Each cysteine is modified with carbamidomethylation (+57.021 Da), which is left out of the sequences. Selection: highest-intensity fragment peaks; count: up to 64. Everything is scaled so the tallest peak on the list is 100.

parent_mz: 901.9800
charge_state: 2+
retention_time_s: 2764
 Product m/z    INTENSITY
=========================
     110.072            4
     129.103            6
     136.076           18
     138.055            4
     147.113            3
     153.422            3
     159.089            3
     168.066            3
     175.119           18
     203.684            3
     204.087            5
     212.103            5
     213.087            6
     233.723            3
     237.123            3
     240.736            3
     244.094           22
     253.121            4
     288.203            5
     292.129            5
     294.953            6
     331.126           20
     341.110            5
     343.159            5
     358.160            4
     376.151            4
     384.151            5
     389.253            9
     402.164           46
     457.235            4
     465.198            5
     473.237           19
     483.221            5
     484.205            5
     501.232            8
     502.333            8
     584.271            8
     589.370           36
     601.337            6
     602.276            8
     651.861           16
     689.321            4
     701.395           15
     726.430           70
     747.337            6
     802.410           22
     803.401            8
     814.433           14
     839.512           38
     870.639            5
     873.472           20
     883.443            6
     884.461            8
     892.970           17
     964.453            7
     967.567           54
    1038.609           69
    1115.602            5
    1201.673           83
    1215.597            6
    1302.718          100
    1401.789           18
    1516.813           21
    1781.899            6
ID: ASQDVTYAQLHSLTLR 99%
Modifications: none | Formula: C78H127N23O26 | Bonds covered: 13 of 15 | Protein: Leukocyte immunoglobulin-like receptor subfamily B member 3 (LILRB3, O75022) | Position in protein: 589-604 | Order not fixed by the main ion series: A1-Q3
What each peak is: 110.072 = H immonium | 136.076 = Y immonium | 175.119 = y_1 | 244.094 = internal QD | 288.203 = y_2 | 331.126 = internal SQD | 343.159 = internal QDV | 384.151 = b_4-H2O | 389.253 = y_3 | 402.164 = b_4 | 473.237 = a_5 | 483.221 = b_5-H2O | 484.205 = b_5-NH3 | 501.232 = b_5 | 502.333 = y_4 | 584.271 = b_6-H2O | 589.370 = y_5 | 601.337 = y_10^2 | 602.276 = b_6 | 651.861 = y_11^2 | 701.395 = y_12^2 | 726.430 = y_6 | 747.337 = b_7-H2O | 814.433 = y_14-NH3^2 | 839.512 = y_7 | 892.970 = p-H2O^2 | 967.567 = y_8 | 1038.609 = y_9 | 1201.673 = y_10 | 1302.718 = y_11 | 1401.789 = y_12 | 1516.813 = y_13

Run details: The sample is from Homo sapiens. Precursor fragmentation: HCD.